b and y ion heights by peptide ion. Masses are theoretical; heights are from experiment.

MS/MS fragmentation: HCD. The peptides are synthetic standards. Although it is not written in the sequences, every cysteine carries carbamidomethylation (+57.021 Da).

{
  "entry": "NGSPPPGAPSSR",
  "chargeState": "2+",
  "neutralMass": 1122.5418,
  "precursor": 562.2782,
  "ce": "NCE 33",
  "ions": [[172.072, 10.7, "b(2)"], [175.119, 5.5, "y(1)"], [259.104, 8.2, "b(3)"], [336.177, 19.1, "y(7) 2+"], [384.704, 60.4, "y(8) 2+"], [433.230, 100.0, "y(9) 2+"], [446.236, 6.8, "y(4)"], [453.209, 1.5, "b(5)"], [574.294, 1.5, "y(6)"], [671.347, 33.8, "y(7)"], [768.400, 28.8, "y(8)"], [865.453, 49.0, "y(9)"]]
}

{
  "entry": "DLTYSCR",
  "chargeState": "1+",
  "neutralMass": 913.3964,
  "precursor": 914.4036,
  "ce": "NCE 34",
  "ions": [[175.119, 38.9, "y(1)"], [229.118, 16.7, "b(2)"], [330.166, 32.9, "b(3)"], [335.150, 11.7, "y(2)"], [422.182, 7.4, "y(3)"], [493.229, 1.8, "b(4)"], [580.261, 4.7, "b(5)"], [585.245, 7.0, "y(4)"], [686.293, 2.9, "y(5)"], [799.377, 100.0, "y(6)"]]
}

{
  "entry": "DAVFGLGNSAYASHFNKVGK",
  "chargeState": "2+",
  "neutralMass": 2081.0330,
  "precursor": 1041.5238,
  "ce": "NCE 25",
  "ions": [[187.071, 17.6, "b(2)"], [204.134, 22.7, "y(2)"], [286.140, 45.9, "b(3)"], [431.298, 13.2, "y(4)"], [433.208, 18.2, "b(4)"], [490.230, 37.6, "b(5)"], [545.341, 19.6, "y(5)"], [603.314, 25.3, "b(6)"], [692.409, 26.3, "y(6)"], [740.371, 25.3, "y(14) 2+"], [796.913, 16.5, "y(15) 2+"], [825.423, 62.3, "y(16) 2+"], [829.468, 25.9, "y(7)"], [898.958, 100.0, "y(17) 2+"], [916.500, 28.8, "y(8)"], [939.960, 52.0, "b(18) 2+"], [948.492, 49.1, "y(18) 2+"], [984.010, 44.3, "y(19) 2+"], [987.537, 26.3, "y(9)"], [1150.600, 38.0, "y(10)"], [1221.637, 33.4, "y(11)"], [1308.670, 27.5, "y(12)"], [1422.712, 41.1, "y(13)"], [1479.734, 87.7, "y(14)"], [1537.707, 18.9, "b(15)"], [1649.839, 35.4, "y(16)"], [1651.750, 12.9, "b(16)"], [1779.845, 16.5, "b(17)"]]
}

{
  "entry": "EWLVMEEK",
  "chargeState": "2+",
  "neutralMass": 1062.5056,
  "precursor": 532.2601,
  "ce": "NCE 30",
  "ions": [[147.113, 9.8, "y(1)"], [276.155, 26.6, "y(2)"], [316.129, 13.6, "b(2)"], [374.699, 2.8, "y(6) 2+"], [405.198, 21.0, "y(3)"], [429.213, 3.9, "b(3)"], [528.282, 0.8, "b(4)"], [536.238, 100.0, "y(4)"], [635.307, 74.4, "y(5)"], [748.391, 63.2, "y(6)"], [934.470, 3.2, "y(7)"]]
}